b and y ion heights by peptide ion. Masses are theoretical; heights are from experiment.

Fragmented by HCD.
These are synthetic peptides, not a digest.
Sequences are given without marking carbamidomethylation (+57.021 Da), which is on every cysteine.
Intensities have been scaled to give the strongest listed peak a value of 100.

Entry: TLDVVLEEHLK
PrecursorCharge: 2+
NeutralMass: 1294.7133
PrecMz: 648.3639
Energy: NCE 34
mz: [147.113, 215.139, 260.197, 330.166, 384.716, 397.256, 429.234, 434.250, 483.785, 526.298, 528.303, 541.298, 597.840, 655.341, 768.425, 867.493, 966.562, 1036.531, 1081.589, 1194.673]
rel: [8, 51, 7, 100, 1, 31, 20, 3, 1, 22, 4, 3, 1, 28, 64, 63, 23, 1, 64, 1]
assignment: ["y1", "b2", "y2", "b3", "y6^2+", "y3", "b4", "y7^2+", "y8^2+", "y4", "b5", "y9^2+", "y10^2+", "y5", "y6", "y7", "y8", "b9", "y9", "y10"]

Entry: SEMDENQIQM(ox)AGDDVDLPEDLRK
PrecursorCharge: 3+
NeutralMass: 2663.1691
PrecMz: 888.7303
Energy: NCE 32
mz: [147.113, 217.082, 303.214, 348.122, 379.214, 416.298, 435.756, 463.149, 493.269, 531.325, 542.803, 592.192, 660.367, 686.341, 706.235, 721.860, 757.420, 795.377, 834.293, 859.407, 870.504, 915.949, 947.378, 979.978, 985.531, 1037.000, 1084.600, 1101.521, 1159.034, 1199.627, 1224.554, 1314.654, 1371.675, 1442.712, 1717.806]
rel: [4, 60, 5, 6, 42, 38, 6, 7, 3, 11, 3, 5, 7, 7, 4, 5, 100, 10, 9, 7, 41, 11, 4, 3, 32, 8, 11, 5, 5, 9, 6, 6, 13, 9, 2]
assignment: ["y1", "b2", "y2", "b3", "y6^2+", "y3", "y7^2+", "b4", "y8^2+", "y4", "y9^2+", "b5", "y5", "y12^2+", "b6", "y13^2+", "y6", "y14^2+", "b7", "y15^2+", "y7", "y16^2+", "b8", "y17^2+", "y8", "y18^2+", "y9", "y19^2+", "y20^2+", "y10", "y21^2+", "y11", "y12", "y13", "y15"]

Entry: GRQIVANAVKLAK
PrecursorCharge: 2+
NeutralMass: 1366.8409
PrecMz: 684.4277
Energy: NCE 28
mz: [147.113, 214.130, 218.150, 331.234, 370.214, 405.733, 455.267, 455.272, 459.329, 519.314, 554.341, 575.856, 611.375, 625.378, 739.421, 743.477, 810.458, 814.515, 909.526, 913.583, 1037.621, 1150.705, 1154.726]
rel: [16, 7, 20, 29, 3, 13, 5, 5, 16, 6, 10, 100, 67, 5, 5, 3, 24, 5, 74, 5, 33, 12, 5]
assignment: ["y1", "b2", "y2", "y3", "b7^2+", "b8^2+", "b9^2+", "b4", "y4", "b10^2+", "b5", "b11^2+", "b12^2+", "b6", "b7", "y7", "b8", "y8", "b9", "y9", "b10", "b11", "y11"]

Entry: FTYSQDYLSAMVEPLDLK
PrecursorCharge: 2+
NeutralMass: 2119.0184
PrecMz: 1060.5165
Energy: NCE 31
mz: [147.113, 249.123, 260.197, 375.224, 499.219, 585.361, 714.403, 813.472, 944.512, 1015.549, 1102.581, 1215.665, 1378.729, 1493.756]
rel: [6, 15, 11, 12, 3, 100, 21, 10, 21, 20, 39, 17, 6, 5]
assignment: ["y1", "b2", "y2", "y3", "b4", "y5", "y6", "y7", "y8", "y9", "y10", "y11", "y12", "y13"]

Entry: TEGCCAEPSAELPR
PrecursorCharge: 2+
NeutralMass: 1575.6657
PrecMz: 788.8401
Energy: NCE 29
mz: [175.119, 231.098, 272.172, 288.119, 385.214, 385.256, 448.150, 514.298, 565.269, 585.336, 645.284, 672.367, 679.217, 769.420, 808.260, 898.463, 969.500, 1129.531, 1289.561, 1346.583]
rel: [6, 9, 14, 5, 8, 7, 5, 5, 3, 2, 4, 3, 4, 100, 9, 22, 21, 19, 4, 10]
assignment: ["y1", "b2", "y2", "b3", "y7^2+", "y3", "b4", "y4", "y10^2+", "y5", "y11^2+", "y6", "b6", "y7", "b7", "y8", "y9", "y10", "y11", "y12"]